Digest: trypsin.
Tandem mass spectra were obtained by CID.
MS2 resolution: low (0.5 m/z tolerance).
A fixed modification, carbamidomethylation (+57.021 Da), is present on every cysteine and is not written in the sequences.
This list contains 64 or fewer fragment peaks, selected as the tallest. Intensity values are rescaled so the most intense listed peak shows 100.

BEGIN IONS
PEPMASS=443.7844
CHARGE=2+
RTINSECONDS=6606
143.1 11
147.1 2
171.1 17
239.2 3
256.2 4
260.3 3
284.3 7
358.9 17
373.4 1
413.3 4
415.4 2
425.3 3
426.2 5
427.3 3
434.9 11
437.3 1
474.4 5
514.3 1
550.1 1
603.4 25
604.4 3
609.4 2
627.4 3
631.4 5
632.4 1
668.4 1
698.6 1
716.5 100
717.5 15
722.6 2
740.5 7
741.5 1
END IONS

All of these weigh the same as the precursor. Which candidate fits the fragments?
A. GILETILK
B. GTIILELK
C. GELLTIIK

A. Looking at matched b and y ions, we get 14 for A, 5 for B and 9 for C.

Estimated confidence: secure
Explained peaks:
m/z 143.1: a2
m/z 147.1: y1
m/z 171.1: b2
m/z 256.2: a3
m/z 260.3: y2
m/z 284.3: b3
m/z 358.9: y6++
m/z 373.4: y3
m/z 413.3: b4
m/z 415.4: y7++
m/z 434.9: precursor-H2O++
m/z 474.4: y4
m/z 514.3: b5
m/z 603.4: y5
m/z 604.4: y5 iso1
m/z 627.4: b6
m/z 716.5: y6
m/z 717.5: y6 iso1
m/z 740.5: b7
m/z 741.5: b7 iso1